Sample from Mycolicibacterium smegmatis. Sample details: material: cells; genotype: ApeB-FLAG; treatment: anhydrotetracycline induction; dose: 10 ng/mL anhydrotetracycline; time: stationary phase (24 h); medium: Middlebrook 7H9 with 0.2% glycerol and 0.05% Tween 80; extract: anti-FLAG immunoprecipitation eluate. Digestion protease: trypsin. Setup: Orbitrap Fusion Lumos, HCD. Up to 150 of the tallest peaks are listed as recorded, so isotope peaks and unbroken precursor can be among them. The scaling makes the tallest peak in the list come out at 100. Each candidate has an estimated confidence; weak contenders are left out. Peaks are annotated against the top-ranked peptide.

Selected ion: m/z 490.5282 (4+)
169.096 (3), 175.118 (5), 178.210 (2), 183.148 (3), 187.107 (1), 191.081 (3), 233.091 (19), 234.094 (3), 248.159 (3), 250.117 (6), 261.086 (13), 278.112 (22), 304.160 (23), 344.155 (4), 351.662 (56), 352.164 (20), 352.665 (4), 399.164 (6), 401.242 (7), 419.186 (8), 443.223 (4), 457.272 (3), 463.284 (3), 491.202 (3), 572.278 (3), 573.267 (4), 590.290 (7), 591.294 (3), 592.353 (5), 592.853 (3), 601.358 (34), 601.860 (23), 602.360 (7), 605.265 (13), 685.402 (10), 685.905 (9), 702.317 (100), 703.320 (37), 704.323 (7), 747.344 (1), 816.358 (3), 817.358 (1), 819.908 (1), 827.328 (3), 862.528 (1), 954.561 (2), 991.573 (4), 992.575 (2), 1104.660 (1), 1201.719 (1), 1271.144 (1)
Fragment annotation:
y2 +TK 248.159
y4 +SK 463.284
y7 +K(+57.02)TI 862.528
y8 +E 991.573
y9 +I 1104.660
y10 +P 1201.719
y10^2 601.358
y10^3 401.242
y12^2 +PA 685.402
y12^3 457.272
b5 443.223
b6 +F 590.290
y10-H2O^2 592.353
b6-H2O 572.278
b6-NH3 573.267
internal NSAA 344.155
b6 13C 591.294
y10-H2O^2 13C 592.853
y10^2 13C 601.860
y10^2 13C2 602.360
y12^2 13C 685.905
y8 13C 992.575
First choice: VNSAAFPAPIEK(+57.02)TISKTK
Confidence in the match: 35%